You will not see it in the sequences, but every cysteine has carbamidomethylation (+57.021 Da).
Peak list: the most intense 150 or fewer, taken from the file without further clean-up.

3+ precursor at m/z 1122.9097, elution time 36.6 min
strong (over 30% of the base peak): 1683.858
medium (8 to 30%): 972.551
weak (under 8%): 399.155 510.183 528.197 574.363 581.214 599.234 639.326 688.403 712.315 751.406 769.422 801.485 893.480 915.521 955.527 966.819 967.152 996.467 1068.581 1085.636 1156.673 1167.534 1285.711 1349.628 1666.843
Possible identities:
- KFIEDFLQTLPHVDLIQGYGMTESTAVGTR - 0.60
Peak identities: 893.480: b(7), 955.527: b(16)^2, 1666.843: b(14)-17, 1683.858: b(14)

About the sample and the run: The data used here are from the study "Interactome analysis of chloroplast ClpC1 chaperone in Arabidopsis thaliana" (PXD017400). Source species: Arabidopsis thaliana. Sample conditions: material: rosette leaf, StrepTactin affinity eluate. Enzyme used for proteolysis: trypsin. What were the spectra measured on? Q Exactive.